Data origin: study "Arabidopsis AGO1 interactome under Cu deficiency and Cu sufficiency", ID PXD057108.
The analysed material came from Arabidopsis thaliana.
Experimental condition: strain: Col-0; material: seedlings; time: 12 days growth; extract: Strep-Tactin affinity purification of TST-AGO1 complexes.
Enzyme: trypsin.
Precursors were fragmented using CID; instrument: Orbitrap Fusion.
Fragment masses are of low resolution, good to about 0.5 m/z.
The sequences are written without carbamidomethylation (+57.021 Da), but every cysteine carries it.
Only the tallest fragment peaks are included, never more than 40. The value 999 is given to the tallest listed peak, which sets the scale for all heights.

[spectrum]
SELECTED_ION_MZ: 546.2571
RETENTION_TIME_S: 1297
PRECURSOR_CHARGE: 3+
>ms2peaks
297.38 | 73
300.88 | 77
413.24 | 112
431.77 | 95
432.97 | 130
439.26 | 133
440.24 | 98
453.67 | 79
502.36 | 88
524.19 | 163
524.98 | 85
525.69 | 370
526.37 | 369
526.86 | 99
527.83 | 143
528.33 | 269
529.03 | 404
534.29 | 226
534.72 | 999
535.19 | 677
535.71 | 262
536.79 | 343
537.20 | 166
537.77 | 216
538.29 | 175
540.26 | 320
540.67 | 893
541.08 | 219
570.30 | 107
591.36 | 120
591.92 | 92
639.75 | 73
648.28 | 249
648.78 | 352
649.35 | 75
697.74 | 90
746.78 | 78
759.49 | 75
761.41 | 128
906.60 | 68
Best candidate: QNVNMGSEINHEHK, probability 90%
Mods: none; Mass error: +4.3 ppm; Explained intensity: 35%; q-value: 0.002; Order not shown by the fragments: Q1-N2, G6-S7, E8-H11, E12-K14
Peak annotations:
y3+: 413.24
b4-NH3+: 439.26
y7++: 453.67
y9++: 525.69
b10-H2O++: 535.19
p-H2O+++: 540.67
b5-NH3+: 570.30
y10++: 591.36
y11++: 648.78
y12++: 697.74
y6-H2O+: 759.49
y7+: 906.60